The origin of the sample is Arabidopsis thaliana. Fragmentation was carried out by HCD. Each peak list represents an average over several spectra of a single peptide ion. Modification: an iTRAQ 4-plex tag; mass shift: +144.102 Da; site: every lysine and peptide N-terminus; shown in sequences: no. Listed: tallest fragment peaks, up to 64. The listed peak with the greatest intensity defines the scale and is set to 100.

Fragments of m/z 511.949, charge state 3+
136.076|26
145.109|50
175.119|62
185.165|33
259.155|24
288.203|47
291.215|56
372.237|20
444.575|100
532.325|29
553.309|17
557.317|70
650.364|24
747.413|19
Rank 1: NIANMVPPFDK (very high)
Modified residues: only the fixed ones
Elemental formula: C64[13C]6H112N16[15N]2O18S
Calculated mass: 1532.8265 Da
Share of listed intensity explained: 49%
Bonds covered: 7 of 10
Fragment assignments:
136.076|26 (n/a)
145.109|50 (whole tag)
175.119|62 (n/a)
185.165|33 (n/a)
259.155|24 (b1)
288.203|47 (n/a)
291.215|56 (y1)
372.237|20 (b2)
444.575|100 (n/a)
532.325|29 (n/a)
553.309|17 (y3)
557.317|70 (b4)
650.364|24 (y4)
747.413|19 (y5)